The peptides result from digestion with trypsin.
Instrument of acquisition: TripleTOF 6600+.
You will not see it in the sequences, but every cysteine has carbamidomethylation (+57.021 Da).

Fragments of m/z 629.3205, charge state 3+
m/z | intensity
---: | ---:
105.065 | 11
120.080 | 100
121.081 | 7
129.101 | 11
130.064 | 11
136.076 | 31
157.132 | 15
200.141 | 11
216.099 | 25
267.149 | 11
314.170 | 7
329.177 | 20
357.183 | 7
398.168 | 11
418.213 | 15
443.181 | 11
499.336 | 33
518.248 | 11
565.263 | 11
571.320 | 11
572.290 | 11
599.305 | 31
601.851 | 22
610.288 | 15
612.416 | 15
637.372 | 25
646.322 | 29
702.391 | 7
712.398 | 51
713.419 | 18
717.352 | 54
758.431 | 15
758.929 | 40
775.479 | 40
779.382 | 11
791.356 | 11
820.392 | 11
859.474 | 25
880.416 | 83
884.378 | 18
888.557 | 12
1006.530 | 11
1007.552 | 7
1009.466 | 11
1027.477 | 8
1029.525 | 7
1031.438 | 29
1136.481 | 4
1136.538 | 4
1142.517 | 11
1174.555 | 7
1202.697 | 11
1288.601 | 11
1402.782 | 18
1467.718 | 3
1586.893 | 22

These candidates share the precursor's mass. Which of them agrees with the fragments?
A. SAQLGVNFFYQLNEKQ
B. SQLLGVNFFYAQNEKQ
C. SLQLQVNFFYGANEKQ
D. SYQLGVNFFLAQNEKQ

It is B, SQLLGVNFFYAQNEKQ. For the b and y ions, the match counts are 1 for A, 13 for B, 4 for C and 3 for D.

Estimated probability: 99%
Peak assignments:
immonium F	120.080
immonium Y	136.076
b2	216.099
b3	329.177
y4	518.248
y5	646.322
b7	712.398
y6	717.352
y13++	779.382
b8	859.474
y7	880.416
b9	1006.530
y8-H2O	1009.466
y8	1027.477
y9	1174.555
y10	1288.601